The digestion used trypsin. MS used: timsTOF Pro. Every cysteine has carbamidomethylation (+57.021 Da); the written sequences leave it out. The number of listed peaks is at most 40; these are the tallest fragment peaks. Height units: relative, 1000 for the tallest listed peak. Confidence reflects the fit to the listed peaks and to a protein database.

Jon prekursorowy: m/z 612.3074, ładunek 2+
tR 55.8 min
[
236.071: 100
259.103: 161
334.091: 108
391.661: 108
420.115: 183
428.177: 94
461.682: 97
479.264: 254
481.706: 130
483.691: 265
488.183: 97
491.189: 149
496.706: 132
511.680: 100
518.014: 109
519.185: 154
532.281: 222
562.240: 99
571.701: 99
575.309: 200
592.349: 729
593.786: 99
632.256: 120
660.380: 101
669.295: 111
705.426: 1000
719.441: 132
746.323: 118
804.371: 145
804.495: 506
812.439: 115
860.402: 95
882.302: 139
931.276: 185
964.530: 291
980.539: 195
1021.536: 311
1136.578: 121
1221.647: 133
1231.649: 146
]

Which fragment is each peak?
479.264 y4, 592.349 y5, 705.426 y6, 804.495 y7, 964.530 y8, 1021.536 y9, 1136.578 y10, 420.115 b4, 519.185 b5, 575.309 y5-NH3, 491.189 a5

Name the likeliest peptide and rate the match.
SDGCVILNFAK
Reliability: 0.99

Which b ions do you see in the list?
b4 and b5.

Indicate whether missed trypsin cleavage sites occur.
No missed sites.

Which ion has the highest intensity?
The peak at m/z 705.426 is assigned to y6, which represents the last 6 residues (ILNFAK), charge 1+.

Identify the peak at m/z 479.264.
The annotation at m/z 479.264 is y4, which stands for the last 4 residues (NFAK), charge 1+.